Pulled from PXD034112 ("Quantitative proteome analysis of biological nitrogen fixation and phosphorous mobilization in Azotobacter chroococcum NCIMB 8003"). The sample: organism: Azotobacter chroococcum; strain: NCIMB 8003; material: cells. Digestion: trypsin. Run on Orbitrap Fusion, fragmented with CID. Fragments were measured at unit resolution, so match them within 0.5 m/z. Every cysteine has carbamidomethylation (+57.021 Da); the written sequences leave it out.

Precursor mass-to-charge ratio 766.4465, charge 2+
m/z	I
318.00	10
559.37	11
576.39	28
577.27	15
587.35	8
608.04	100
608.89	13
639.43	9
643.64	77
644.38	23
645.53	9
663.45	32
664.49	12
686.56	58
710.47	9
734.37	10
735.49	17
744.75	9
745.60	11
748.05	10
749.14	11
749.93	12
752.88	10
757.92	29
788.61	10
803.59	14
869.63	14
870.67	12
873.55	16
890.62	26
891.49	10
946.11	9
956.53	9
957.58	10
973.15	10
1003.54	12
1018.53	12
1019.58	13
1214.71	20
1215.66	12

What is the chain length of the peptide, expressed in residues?
It contains 14 residues.

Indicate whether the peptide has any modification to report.
No modification to report.

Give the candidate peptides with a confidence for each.
FVAPVKQVSPFNAK (prob. 99%)

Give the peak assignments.
y5 at 576.39, y6 at 663.45, y8 at 890.62, y9 at 1018.53, y11 at 1214.71, y11^2 at 608.04, y12^2 at 643.64, b8 at 869.63, b9 at 956.53, y8-NH3 at 873.55, y5-NH3 or y10^2 at 559.37, y6+i at 664.49, y8+i at 891.49, y11+i at 1215.66

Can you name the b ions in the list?
b8 and b9.